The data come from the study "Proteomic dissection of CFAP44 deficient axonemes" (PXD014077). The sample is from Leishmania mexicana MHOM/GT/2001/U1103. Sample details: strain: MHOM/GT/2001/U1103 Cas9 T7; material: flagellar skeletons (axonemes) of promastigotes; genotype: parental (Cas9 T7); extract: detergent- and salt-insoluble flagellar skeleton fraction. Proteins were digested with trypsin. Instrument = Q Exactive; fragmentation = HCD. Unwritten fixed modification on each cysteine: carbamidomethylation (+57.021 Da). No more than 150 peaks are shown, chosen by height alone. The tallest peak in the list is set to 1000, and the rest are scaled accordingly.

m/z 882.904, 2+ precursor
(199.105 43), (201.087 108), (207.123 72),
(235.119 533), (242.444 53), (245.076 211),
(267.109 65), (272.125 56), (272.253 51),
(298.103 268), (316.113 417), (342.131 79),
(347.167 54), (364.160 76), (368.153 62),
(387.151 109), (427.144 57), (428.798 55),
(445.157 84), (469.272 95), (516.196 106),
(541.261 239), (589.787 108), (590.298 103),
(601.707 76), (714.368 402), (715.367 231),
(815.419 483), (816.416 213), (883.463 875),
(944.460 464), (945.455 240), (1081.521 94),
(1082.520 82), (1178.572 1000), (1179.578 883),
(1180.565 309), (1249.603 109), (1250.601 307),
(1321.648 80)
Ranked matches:
  EADEAAPHETPQWQR (99%)
Calculated mass: 1763.7863 Da | Explained intensity: 76% | Bonds covered: 9 of 14 | From protein: C2 domain-containing protein (LMXM_14_1440, E9APZ2) | Species: Leishmania mexicana | Measured neutral mass: 1763.793 Da | Order not shown by the fragments: E1-A2, P11-R15
Peak labels:
mz,ion
1178.572,y9
1179.578,y9 M+1
235.119,int PH
815.419,y6
944.460,y7
316.113,b3
714.368,y5
298.103,b3-18
945.455,y7 M+1
541.261,y8^2
715.367,y5 M+1
816.416,y6 M+1
245.076,int DE
1249.603,y10
387.151,int ADEA
201.087,b2
589.787,y9^2
516.196,b5
1081.521,y8
445.157,b4
1082.520,y8 M+1
364.160,int PHE
207.123,int PH-28
267.109,int HE
368.153,int HET
427.144,b4-18
272.125,int EAA